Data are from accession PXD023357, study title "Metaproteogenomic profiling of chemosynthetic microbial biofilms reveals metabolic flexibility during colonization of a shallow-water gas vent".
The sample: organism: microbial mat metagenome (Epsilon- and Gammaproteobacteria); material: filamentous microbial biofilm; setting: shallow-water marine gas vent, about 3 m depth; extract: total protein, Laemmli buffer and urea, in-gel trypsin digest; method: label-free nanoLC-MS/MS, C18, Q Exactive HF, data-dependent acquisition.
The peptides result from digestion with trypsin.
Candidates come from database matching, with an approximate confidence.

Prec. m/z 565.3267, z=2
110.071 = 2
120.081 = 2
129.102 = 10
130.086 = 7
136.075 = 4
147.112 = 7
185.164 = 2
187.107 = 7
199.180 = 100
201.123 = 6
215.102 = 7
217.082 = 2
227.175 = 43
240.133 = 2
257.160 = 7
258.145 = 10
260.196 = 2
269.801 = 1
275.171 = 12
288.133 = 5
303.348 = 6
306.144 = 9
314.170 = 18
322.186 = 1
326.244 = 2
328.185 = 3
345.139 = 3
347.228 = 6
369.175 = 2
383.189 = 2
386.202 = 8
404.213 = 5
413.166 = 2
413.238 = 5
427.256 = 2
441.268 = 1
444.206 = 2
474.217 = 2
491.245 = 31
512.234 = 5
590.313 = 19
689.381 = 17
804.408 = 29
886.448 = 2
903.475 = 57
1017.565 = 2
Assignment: LLVDVVSEQK
ID confidence: very strong
Chemical formula: C50H88N12O17 | Matched intensity: 88% | Bond coverage: 8 of 9 | Observed mass: 1128.639 Da | Order not fixed by the main ion series: none
Labelled peaks: y1-H2O at 129.10; y1-NH3 at 130.09; y1 at 147.11; int(VS) at 187.11; a2 at 199.18; int(VD) at 215.10; int(SE) at 217.08; b2 at 227.18; y2-H2O at 257.16; y2-NH3 at 258.15; y2 at 275.17; int(VDV) at 314.17; b3 at 326.24; int(LVD) at 328.19; int(SEQ) at 345.14; y3-H2O at 386.20; y3 at 404.21; int(VDVV) at 413.24; int(LVDV) at 427.26; b4 at 441.27; int(VSEQ) at 444.21; y4-NH3 at 474.22; y4 at 491.25; y5 at 590.31; y6 at 689.38; y7 at 804.41; y8-NH3 at 886.45; y8 at 903.48